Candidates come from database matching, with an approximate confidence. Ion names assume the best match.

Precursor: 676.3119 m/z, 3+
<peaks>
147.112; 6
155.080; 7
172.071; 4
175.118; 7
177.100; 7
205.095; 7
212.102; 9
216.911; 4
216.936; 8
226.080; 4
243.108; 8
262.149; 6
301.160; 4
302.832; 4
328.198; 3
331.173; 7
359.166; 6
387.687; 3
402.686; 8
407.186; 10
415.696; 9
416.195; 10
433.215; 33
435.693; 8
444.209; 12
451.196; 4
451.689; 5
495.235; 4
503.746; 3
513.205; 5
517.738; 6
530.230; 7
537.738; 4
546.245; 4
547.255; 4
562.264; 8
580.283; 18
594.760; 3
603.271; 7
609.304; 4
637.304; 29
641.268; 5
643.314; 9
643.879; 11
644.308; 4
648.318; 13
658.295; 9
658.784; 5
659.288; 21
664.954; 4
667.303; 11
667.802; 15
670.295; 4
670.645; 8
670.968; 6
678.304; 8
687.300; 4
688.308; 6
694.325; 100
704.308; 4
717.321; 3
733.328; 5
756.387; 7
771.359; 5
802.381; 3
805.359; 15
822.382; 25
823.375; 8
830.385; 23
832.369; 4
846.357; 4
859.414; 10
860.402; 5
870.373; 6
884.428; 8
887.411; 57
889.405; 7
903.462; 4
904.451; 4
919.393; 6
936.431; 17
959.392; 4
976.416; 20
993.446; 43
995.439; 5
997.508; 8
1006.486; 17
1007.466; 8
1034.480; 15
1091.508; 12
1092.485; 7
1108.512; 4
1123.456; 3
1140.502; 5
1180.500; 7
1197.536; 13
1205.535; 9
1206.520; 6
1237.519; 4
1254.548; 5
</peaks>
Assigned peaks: [(155.080, "internal-PG"), (172.071, "internal-GN"), (175.118, "y1"), (177.100, "internal-FG-CO"), (205.095, "internal-FG"), (212.102, "internal-NP"), (243.108, "internal-NQ"), (262.149, "y2"), (301.160, "b3"), (359.166, "y3-NH3"), (402.686, "y8-H2O++"), (407.186, "b9-NH3++"), (415.696, "b9++"), (416.195, "y4-NH3"), (433.215, "y4"), (435.693, "b10-NH3++"), (444.209, "b10++"), (517.738, "b11++"), (530.230, "internal-PGGFGN"), (537.738, "b12-NH3++"), (546.245, "b12++"), (562.264, "b6"), (580.283, "y5"), (594.760, "b13-NH3++"), (603.271, "b13++"), (637.304, "y6"), (658.295, "b7-H2O"), (658.784, "b14-NH3++"), (659.288, "b7-NH3"), (667.303, "b14++"), (667.802, "y14-NH3++"), (670.645, "prec-NH3+++"), (687.300, "b15-NH3++"), (694.325, "y7"), (733.328, "y15++"), (805.359, "y8-NH3"), (822.382, "y8"), (830.385, "b9"), (859.414, "a10"), (870.373, "b10-NH3"), (887.411, "b10"), (919.393, "y9-NH3"), (936.431, "y9"), (976.416, "y10-NH3"), (993.446, "y10"), (1006.486, "a11"), (1034.480, "b11"), (1091.508, "b12"), (1140.502, "y11"), (1180.500, "y12-NH3"), (1197.536, "y12"), (1205.535, "b13"), (1237.519, "y13-NH3"), (1254.548, "y13")]
Likeliest peptide: SGRFGGNPGGFGNQGGFGNSR (prob. 99%)
PTMs: none; Elemental formula: C85H123N31O28; Monoisotopic mass: 2025.9154 Da; Explained intensity: 74%; Cleavages seen: 14 of 20; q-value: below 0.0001; Source protein: TAR DNA-binding protein 43 (Tardbp, Q921F2); Residues: 273-293; Residues whose order the peaks leave open: S1-R3, F4-G6, N7-P8, G18-N19

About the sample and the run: Species: Mus musculus. Sample details: strain: NRAS-mutated mouse melanoma cells; material: cultured melanoma cells; medium: HAM F-12 with 10% fetal bovine serum; extract: anti-ARAF immunoprecipitation, on-bead tryptic digest. Protease used: trypsin. Acquisition: HCD on Q Exactive HF-X.